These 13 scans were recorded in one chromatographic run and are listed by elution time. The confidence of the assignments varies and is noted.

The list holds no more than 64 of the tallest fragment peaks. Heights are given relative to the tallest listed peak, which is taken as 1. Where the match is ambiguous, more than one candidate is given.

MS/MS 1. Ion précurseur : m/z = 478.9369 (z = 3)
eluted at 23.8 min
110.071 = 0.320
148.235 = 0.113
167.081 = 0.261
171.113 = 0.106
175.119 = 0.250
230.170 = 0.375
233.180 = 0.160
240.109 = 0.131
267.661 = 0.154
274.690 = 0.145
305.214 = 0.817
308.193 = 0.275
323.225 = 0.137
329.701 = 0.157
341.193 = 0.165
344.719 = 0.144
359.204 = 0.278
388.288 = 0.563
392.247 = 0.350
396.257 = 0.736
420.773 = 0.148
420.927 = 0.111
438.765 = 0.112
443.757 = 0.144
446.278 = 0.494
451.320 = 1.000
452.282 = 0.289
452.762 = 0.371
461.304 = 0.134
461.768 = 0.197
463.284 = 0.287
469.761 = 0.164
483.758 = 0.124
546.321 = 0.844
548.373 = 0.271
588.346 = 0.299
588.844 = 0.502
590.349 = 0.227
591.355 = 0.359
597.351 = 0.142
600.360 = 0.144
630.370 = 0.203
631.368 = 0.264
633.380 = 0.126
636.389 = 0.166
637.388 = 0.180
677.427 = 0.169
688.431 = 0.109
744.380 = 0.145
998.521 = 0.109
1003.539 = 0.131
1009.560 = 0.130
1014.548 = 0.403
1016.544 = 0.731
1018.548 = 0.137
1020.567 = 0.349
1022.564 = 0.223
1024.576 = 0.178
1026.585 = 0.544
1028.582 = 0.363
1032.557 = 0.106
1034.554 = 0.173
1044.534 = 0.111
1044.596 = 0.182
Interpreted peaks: 451.320 y1, 546.321 b3-H3PO4, 305.214 whole tag, 396.257 y4^2, 446.278 p-H3PO4^3, 392.247 b1, 463.284 b2, 677.427 y3-NH3, 341.193 internal PSR, 443.757 b6-H3PO4^2
Best match: (tmtpro)-SAT(ph)PSRK(tmtpro) [confident]

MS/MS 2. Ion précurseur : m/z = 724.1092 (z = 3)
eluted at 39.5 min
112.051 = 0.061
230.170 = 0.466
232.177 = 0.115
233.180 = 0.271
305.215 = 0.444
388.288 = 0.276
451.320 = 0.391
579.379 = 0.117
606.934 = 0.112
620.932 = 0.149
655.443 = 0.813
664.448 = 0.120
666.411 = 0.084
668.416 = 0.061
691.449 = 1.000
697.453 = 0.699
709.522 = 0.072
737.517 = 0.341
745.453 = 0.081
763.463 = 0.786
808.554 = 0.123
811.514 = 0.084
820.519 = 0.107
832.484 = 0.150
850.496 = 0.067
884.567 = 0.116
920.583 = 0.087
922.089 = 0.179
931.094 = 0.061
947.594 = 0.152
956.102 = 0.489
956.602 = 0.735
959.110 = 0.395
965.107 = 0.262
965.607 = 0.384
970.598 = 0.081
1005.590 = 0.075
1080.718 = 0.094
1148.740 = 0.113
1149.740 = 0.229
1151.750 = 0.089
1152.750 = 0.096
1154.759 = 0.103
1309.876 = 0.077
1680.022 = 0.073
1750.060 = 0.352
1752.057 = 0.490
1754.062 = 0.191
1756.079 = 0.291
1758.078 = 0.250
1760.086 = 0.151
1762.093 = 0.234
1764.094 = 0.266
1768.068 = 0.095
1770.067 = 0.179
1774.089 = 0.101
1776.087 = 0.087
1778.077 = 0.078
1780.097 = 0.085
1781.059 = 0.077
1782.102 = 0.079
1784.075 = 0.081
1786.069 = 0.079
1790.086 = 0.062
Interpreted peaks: 691.449 p-H3PO4^3, 655.443 b4-H3PO4^2, 763.463 y4, 305.215 whole tag, 451.320 y1, 737.517 b1, 832.484 y5-H3PO4, 620.932 b3^2, 808.554 b2, 579.379 y2, 666.411 y3, 811.514 b7-H3PO4^2, 745.453 y4-H2O, 1309.876 b4-H3PO4, 709.522 a1, 668.416 y7-H3PO4^2
Best match: (tmtpro)-K(tmtpro)AK(tmtpro)S(ph)PSQK(tmtpro) [confident]

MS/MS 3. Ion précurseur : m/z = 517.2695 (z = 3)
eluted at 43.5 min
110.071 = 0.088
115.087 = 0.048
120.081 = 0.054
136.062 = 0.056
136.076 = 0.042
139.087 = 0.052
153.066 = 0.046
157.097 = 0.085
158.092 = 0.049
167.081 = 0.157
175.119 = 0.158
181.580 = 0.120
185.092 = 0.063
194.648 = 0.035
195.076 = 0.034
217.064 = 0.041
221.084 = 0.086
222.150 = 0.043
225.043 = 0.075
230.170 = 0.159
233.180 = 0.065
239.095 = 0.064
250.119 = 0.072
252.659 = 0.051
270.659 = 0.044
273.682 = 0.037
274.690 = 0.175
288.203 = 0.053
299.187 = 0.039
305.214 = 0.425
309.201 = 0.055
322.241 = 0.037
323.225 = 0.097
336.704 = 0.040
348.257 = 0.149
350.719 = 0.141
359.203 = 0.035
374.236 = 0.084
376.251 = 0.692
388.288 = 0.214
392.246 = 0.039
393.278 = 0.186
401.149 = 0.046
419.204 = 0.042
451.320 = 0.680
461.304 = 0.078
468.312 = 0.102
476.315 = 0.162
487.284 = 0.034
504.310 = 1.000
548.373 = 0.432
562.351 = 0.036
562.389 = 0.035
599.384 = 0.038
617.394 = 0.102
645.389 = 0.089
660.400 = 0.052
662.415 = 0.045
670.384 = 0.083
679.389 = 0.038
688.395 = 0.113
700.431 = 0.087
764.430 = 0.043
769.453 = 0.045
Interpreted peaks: 504.310 b2, 376.251 b1, 451.320 y1, 548.373 y2, 305.214 whole tag, 274.690 y2^2, 476.315 a2, 167.081 internal PS-H2O, 348.257 a1, 688.395 b4, 617.394 y3-H3PO4, 157.097 internal PS-CO, 670.384 b4-H2O, 185.092 internal PS, 309.201 y3-H3PO4^2, 660.400 a4, 764.430 y4-H3PO4, 487.284 b2-NH3
Best match: (tmtpro)-AQPSM(ox)S(ph)PK(tmtpro) [confident]

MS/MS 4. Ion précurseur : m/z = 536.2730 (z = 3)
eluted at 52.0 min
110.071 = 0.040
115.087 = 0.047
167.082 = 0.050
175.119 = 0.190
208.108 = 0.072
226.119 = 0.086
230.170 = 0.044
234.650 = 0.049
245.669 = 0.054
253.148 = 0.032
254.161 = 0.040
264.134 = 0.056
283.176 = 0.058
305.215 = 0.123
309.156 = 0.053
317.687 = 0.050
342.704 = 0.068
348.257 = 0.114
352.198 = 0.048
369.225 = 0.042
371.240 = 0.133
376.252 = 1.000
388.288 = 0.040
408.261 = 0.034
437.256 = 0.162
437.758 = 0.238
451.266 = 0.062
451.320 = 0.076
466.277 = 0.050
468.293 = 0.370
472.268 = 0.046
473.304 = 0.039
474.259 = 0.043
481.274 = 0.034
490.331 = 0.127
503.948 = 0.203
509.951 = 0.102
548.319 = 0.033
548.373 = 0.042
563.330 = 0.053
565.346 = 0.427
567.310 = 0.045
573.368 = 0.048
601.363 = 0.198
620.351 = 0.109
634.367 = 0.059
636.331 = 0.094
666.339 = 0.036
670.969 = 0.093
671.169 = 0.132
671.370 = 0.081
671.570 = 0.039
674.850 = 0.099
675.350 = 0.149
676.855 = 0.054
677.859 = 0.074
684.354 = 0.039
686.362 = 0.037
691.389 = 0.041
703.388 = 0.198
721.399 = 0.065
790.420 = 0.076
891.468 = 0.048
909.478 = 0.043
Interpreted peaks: 175.119 y1, 437.256 y8^2, 305.215 whole tag, 620.351 y6, 636.331 b3-H3PO4, 563.330 y5, 466.277 y4, 352.198 y3-NH3, 567.310 b2, 369.225 y3, 254.161 y2-H2O
Best match: (tmtpro)-FDS(ph)PRGPPPPR [fairly confident]

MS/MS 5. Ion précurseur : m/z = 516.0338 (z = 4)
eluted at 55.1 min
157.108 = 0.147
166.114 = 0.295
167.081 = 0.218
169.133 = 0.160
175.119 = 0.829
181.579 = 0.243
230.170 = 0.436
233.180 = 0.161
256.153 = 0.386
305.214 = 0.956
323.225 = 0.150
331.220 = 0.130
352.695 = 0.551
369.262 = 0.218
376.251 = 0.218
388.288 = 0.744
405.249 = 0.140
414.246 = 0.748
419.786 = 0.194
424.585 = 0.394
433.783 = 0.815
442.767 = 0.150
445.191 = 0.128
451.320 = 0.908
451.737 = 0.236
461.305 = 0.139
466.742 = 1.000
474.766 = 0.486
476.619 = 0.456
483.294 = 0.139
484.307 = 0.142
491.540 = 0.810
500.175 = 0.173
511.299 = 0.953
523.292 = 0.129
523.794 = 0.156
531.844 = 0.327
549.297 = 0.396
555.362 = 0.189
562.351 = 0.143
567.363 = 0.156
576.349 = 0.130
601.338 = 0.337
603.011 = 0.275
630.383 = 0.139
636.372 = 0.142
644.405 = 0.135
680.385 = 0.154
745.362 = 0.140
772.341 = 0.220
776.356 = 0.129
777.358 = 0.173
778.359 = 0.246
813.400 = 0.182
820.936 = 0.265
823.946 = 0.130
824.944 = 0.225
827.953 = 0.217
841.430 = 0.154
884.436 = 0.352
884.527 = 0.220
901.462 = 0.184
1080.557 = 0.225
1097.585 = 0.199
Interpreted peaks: 305.214 whole tag, 175.119 y1, 433.783 b2^2, 491.540 p-H3PO4^4, 352.695 y5^2, 549.297 y10-H3PO4^2, 531.844 b4^2, 166.114 y2^2, 369.262 b1^2, 1097.585 y10-H3PO4, 901.462 y8-H3PO4, 567.363 b5^2, 157.108 y1-H2O, 630.383 b7-H3PO4^2, 331.220 y2
Best match: (tmtpro)-K(tmtpro)EPVAGS(ph)PFERR [confident]

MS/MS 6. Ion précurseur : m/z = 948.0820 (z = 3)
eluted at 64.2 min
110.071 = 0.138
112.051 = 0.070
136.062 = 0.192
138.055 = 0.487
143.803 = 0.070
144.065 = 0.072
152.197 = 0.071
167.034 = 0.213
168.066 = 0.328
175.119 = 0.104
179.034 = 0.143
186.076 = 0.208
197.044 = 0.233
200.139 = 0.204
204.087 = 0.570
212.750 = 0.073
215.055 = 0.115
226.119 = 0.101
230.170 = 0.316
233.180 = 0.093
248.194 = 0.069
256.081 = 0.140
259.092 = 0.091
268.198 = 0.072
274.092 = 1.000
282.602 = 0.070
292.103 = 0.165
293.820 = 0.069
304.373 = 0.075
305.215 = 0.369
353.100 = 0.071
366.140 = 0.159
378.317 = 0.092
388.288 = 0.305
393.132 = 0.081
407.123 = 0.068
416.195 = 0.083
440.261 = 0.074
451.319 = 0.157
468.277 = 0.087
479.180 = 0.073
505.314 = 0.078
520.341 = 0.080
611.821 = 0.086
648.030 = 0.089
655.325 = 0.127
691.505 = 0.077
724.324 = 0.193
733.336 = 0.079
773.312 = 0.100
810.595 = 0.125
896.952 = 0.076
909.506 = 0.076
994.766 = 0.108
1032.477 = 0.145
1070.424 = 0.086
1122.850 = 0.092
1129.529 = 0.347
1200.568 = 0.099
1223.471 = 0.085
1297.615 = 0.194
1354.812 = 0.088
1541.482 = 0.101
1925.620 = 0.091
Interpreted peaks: 305.215 whole tag, 1129.529 y9, 1297.615 y11, 724.324 b12-H3PO4^2, 1032.477 y8, 110.071 Imm-H, 175.119 y1, 773.312 b12^2, 1200.568 y10, 468.277 b1
Best match: (tmtpro)-YTGEEDGAGGHS(ph)PAPPQTEEC(cam)LR [tentative] / (tmtpro)-YT(ph)GEEDGAGGHSPAPPQTEEC(cam)LR [tentative]
The fragments leave the site open.

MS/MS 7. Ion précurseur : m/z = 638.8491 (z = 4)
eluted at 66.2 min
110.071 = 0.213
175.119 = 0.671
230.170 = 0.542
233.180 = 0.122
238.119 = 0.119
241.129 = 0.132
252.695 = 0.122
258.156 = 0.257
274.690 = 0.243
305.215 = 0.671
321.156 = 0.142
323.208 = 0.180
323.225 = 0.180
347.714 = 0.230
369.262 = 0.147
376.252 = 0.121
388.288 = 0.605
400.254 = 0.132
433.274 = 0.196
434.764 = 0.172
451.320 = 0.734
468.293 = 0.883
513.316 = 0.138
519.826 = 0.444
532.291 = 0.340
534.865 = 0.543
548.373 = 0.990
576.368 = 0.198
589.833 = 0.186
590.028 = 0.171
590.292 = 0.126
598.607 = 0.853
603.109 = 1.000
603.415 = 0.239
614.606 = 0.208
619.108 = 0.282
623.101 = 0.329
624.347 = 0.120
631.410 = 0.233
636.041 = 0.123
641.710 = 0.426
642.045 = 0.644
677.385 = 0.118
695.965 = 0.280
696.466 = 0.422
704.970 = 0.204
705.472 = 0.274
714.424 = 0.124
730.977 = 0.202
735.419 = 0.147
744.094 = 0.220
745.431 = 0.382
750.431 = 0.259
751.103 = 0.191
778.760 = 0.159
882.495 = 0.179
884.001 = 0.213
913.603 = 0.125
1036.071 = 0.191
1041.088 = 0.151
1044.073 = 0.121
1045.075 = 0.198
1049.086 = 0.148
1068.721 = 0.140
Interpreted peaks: 468.293 y4-CH4SO, 175.119 y1, 305.215 whole tag, 519.826 b4^2, 532.291 y4, 258.156 y2-CH4SO, 576.368 b5^2, 369.262 b1^2
Best match: (tmtpro)-K(tmtpro)TAEISSTALRSS(ph)PIM(ox)R [tentative] / (tmtpro)-K(tmtpro)TAEIS(ph)STALRSSPIM(ox)R [doubtful] / (tmtpro)-K(tmtpro)TAEISS(ph)TALRSSPIM(ox)R [doubtful] / (tmtpro)-K(tmtpro)TAEISSTALRS(ph)SPIM(ox)R [doubtful]
The fragments leave the site open.

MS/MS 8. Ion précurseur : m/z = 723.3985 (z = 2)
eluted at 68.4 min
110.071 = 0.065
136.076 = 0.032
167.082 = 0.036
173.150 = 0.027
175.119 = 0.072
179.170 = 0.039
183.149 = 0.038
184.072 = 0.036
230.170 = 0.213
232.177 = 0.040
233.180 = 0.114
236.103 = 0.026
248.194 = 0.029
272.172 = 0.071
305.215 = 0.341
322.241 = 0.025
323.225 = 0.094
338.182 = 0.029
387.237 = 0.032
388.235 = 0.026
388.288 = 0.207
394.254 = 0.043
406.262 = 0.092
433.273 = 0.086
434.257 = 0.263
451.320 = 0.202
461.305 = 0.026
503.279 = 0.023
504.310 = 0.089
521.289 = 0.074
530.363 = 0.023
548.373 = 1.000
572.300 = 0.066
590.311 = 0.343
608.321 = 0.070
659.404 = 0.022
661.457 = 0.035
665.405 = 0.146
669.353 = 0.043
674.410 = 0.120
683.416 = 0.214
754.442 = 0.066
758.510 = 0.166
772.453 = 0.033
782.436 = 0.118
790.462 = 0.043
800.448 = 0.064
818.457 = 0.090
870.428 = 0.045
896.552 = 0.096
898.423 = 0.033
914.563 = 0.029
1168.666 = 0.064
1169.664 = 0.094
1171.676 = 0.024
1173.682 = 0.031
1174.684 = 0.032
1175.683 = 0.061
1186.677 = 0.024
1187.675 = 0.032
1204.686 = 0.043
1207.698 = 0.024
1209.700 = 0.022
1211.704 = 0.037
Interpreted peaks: 548.373 y2, 590.311 b3-H3PO4, 305.215 whole tag, 434.257 b1, 451.320 y1, 758.510 y4, 674.410 p-H3PO4^2, 406.262 a1, 521.289 b2, 800.448 b5-H3PO4, 870.428 a5, 661.457 y3, 898.423 b5, 914.563 y6-H3PO4, 530.363 y2-H2O, 503.279 b2-H2O
Best match: (tmtpro)-ESS(ph)PLPK(tmtpro) [confident]

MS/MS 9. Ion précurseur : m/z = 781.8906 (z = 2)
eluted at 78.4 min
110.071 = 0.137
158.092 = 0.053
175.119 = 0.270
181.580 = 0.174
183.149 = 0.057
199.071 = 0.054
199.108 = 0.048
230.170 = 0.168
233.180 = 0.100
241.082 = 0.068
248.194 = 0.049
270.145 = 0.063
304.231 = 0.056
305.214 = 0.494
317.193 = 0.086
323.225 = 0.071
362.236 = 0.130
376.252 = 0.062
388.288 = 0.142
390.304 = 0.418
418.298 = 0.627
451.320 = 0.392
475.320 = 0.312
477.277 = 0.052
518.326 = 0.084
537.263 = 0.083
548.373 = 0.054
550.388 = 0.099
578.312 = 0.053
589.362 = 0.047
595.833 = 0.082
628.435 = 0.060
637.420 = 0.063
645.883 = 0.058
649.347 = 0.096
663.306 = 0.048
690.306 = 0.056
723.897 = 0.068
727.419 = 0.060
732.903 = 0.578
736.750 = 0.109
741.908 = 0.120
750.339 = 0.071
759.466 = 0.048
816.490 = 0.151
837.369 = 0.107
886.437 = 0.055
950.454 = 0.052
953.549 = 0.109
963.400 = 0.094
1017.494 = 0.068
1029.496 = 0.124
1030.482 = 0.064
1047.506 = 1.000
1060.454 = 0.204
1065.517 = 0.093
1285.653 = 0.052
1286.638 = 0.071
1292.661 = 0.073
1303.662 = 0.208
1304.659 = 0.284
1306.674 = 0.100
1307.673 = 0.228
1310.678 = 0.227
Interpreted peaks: 1047.506 y11-H3PO4, 418.298 b1, 732.903 p-H3PO4^2, 305.214 whole tag, 390.304 a1, 175.119 y1, 837.369 y9-H3PO4, 537.263 y5, 750.339 y8-H3PO4, 628.435 b3, 158.092 y1-NH3, 950.454 y10-H3PO4, 663.306 y7-H3PO4
Best match: (tmtpro)-LPISSGS(ph)TSSSR [tentative] / (tmtpro)-LPISS(ph)GSTSSSR [doubtful]
The fragments leave the site open.

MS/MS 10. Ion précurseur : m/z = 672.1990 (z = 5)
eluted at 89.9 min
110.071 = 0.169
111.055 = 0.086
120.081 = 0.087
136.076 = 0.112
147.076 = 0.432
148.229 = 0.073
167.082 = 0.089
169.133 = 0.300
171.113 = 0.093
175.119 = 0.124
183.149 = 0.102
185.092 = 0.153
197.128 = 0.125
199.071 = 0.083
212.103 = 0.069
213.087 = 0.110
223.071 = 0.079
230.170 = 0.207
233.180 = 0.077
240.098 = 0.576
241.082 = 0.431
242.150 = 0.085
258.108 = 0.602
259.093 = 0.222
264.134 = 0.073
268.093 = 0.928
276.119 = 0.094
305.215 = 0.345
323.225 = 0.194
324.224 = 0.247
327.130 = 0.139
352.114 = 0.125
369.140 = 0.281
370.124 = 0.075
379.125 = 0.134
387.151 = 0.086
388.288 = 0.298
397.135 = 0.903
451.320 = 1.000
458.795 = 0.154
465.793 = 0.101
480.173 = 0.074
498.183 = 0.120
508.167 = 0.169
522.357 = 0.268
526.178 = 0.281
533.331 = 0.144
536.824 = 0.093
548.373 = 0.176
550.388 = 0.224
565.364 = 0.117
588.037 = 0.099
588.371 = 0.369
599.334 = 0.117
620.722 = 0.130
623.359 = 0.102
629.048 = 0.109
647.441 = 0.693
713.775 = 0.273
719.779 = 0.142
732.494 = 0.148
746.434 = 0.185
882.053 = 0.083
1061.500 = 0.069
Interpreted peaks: 451.320 y1, 647.441 y3, 305.215 whole tag, 324.224 y3^2, 550.388 y2, 533.331 b5^2, 565.364 b8^3, 882.053 b9-H3PO4^2
Best match: (tmtpro)-K(tmtpro)SPSGPVK(tmtpro)S(ph)PPLSPVGTTPVK(tmtpro) [leaning] / (tmtpro)-K(tmtpro)SPSGPVK(tmtpro)SPPLS(ph)PVGTTPVK(tmtpro) [doubtful] / (tmtpro)-K(tmtpro)SPSGPVK(tmtpro)SPPLSPVGTT(ph)PVK(tmtpro) [doubtful]
The fragments leave the site open.

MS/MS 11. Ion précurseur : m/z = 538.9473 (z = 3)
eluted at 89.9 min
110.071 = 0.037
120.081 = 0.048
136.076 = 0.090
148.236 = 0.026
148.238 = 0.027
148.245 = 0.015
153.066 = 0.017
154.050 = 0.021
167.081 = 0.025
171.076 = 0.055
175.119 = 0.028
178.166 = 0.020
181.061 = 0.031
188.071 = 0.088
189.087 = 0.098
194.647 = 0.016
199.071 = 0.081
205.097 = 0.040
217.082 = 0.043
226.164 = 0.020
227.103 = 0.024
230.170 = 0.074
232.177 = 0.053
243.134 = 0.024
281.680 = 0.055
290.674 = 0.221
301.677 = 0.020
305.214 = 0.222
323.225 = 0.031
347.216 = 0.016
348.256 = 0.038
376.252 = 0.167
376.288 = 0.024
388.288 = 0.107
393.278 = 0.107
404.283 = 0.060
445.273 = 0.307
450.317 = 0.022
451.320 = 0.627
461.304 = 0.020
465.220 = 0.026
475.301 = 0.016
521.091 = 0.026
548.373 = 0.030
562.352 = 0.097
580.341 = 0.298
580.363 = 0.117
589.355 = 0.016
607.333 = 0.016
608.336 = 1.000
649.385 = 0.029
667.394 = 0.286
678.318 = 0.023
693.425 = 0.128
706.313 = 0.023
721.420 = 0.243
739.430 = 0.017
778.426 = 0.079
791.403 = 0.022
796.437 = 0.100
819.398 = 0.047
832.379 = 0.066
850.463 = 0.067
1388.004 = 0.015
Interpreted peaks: 608.336 b3-H3PO4, 451.320 y1, 445.273 b2-H3PO4, 667.394 y3, 721.420 b4-H3PO4, 305.214 whole tag, 376.252 b1, 580.363 y2, 796.437 y4, 189.087 internal ES-CO, 562.352 y2-H2O, 136.076 Imm-Y, 199.071 internal ES-H2O, 778.426 y4-H2O, 850.463 b5-H3PO4, 281.680 y2-H2O^2, 819.398 b4, 217.082 internal ES, 348.256 a1, 649.385 y3-H2O, 243.134 internal LE, 678.318 a3, 706.313 b3, 791.403 a4, 226.164 y1^2
Best match: (tmtpro)-AS(ph)YLESEK(tmtpro) [confident]

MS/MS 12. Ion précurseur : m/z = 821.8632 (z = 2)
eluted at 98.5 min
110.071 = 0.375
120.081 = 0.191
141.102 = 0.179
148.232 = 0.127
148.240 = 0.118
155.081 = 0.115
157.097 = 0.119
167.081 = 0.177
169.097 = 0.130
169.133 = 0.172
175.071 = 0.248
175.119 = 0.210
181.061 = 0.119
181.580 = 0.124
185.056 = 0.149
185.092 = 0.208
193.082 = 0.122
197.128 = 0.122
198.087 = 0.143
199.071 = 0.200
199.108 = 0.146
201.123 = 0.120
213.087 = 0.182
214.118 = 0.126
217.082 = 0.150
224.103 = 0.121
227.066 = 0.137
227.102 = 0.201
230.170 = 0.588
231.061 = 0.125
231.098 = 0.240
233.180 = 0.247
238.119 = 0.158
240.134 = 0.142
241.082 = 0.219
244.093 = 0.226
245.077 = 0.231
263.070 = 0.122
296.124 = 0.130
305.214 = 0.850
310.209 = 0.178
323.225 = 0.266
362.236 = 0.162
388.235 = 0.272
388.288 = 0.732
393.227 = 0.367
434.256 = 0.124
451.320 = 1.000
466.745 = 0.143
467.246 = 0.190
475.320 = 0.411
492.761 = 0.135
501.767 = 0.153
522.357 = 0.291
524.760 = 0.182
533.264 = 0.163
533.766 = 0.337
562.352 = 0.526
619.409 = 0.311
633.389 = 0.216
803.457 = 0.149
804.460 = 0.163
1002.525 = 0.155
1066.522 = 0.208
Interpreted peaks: 305.214 whole tag, 562.352 b3, 475.320 b2, 175.071 y2-H2O, 633.389 b4, 362.236 b1, 803.457 b6-H3PO4, 193.082 y2
Best match: (tmtpro)-GLSAS(ph)TM(ox)DLSSSS [tentative] / (tmtpro)-GLSAST(ph)M(ox)DLSSSS [doubtful]
The fragments leave the site open.

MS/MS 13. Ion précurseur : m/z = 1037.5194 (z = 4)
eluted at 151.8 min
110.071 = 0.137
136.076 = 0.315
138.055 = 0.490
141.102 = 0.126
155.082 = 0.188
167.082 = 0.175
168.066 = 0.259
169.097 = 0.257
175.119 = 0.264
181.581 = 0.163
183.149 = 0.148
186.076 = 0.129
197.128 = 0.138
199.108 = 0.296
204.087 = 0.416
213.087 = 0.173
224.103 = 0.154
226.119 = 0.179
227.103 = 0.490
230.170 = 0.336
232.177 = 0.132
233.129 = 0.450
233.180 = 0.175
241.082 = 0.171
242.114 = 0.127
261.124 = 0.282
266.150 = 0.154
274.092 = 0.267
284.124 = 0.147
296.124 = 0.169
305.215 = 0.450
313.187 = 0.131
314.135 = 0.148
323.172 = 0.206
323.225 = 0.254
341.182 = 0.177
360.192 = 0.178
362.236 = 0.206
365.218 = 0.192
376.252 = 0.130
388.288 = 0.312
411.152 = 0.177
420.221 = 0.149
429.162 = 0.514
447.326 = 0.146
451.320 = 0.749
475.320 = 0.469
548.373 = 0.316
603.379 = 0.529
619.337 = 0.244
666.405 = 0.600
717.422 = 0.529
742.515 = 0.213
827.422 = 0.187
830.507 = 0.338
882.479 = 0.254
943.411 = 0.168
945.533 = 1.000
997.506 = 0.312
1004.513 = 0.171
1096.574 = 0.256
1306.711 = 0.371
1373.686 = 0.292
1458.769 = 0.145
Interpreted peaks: 945.533 b6, 666.405 y5, 603.379 b3, 717.422 b4, 429.162 internal DPES, 475.320 b2, 305.215 whole tag, 1306.711 y11, 830.507 b5, 136.076 Imm-Y, 997.506 y8, 1373.686 b10, 175.119 y1, 1096.574 y9, 882.479 y7, 362.236 b1, 360.192 internal PYV, 341.182 internal PGSV, 296.124 internal PES-H2O, 224.103 internal PGS-H2O, 314.135 internal PES, 447.326 a2, 110.071 Imm-H, 242.114 internal PGS
Best match: (tmtpro)-GIQNIDPESDPYVTPGSVLGGTATS(ph)PIVDTDHQLLR [doubtful] / (tmtpro)-GIQNIDPESDPYVT(ph)PGSVLGGTATSPIVDTDHQLLR [doubtful] / (tmtpro)-GIQNIDPESDPY(ph)VTPGSVLGGTATSPIVDTDHQLLR [doubtful] / (tmtpro)-GIQNIDPESDPYVTPGS(ph)VLGGTATSPIVDTDHQLLR [doubtful]
The fragments leave the site open.

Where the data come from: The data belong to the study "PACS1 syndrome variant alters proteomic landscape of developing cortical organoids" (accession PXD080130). Species of origin: Homo sapiens. Recorded for this sample: material: cortical organoids. The peptides result from digestion with trypsin. The spectra come from Orbitrap Fusion Lumos, and fragmentation was by HCD.